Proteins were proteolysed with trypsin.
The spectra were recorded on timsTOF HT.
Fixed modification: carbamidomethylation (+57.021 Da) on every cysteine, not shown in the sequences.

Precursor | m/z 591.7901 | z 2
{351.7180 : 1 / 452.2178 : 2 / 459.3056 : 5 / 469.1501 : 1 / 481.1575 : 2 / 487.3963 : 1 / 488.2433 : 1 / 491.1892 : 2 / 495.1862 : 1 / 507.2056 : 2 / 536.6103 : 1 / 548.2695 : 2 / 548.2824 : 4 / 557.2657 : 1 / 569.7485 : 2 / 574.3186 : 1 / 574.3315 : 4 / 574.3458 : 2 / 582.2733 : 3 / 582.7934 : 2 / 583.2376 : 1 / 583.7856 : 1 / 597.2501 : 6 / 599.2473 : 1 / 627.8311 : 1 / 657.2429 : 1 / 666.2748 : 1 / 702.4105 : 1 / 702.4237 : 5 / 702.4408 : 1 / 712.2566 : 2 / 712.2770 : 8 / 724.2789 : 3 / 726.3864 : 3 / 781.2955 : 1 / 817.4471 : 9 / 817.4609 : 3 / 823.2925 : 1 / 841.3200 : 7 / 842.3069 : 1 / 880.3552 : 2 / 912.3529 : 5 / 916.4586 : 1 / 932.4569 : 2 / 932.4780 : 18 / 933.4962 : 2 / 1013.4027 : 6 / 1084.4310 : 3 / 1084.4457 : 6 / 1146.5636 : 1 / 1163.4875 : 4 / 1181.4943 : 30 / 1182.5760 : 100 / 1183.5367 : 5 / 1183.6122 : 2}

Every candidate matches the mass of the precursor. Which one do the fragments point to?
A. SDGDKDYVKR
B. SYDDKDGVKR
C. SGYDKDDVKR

Chosen: B (SYDDKDGVKR).

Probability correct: 99%
Peak assignments:
y6 2+ 351.72
y4 459.31
b4 481.16
y9 2+ 548.27
y5 574.33
precursor-H2O 2+ 582.79
y6 702.42
b6 724.28
b7 781.30
y7 817.45
b8 880.36
y8 932.48
precursor 1182.58